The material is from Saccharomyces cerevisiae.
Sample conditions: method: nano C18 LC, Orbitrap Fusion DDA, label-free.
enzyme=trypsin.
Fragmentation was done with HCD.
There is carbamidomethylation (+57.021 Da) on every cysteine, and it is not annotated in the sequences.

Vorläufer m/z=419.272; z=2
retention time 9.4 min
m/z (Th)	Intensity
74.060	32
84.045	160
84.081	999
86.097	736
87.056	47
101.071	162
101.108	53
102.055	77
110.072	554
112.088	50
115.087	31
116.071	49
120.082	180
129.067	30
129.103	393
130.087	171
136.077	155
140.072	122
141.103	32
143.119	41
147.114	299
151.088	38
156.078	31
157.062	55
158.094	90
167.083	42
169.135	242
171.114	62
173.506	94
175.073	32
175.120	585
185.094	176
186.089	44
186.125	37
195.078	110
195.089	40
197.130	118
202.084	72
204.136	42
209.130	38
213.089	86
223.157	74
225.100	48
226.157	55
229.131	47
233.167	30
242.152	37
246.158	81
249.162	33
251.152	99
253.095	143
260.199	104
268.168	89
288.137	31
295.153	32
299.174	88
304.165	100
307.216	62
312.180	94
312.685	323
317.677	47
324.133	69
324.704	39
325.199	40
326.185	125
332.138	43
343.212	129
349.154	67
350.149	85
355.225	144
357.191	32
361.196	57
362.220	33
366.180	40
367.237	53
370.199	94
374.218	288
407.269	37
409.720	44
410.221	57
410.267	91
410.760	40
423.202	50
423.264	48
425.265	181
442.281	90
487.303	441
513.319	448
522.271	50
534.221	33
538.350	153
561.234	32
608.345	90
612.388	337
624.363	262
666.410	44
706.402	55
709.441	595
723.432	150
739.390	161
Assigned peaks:
imm(K-NH3)	84.081
a1	101.108
imm(R-NH3)	112.088
y1-NH3	158.094
y1	175.120
b2-NH3	209.130
b2	226.157
y2-NH3	229.131
y2	246.158
internal-PVA	268.168
b3-H2O	307.216
y3-H2O	325.199
y3-NH3	326.185
y3	343.212
y7++	355.225
internal-PVAV	367.237
precursor-H2O++	410.267
precursor-NH3++	410.760
y4	442.281
y5	513.319
y6	612.388
y7	709.441
Assignment: KPVAVPAR (0.99)
Mods: none; Monoisotopic mass: 836.5232 Da; Backbone bonds with an ion: 7 of 7; Cleavage: one end was not made by the enzyme; Order not fixed by the main ion series: none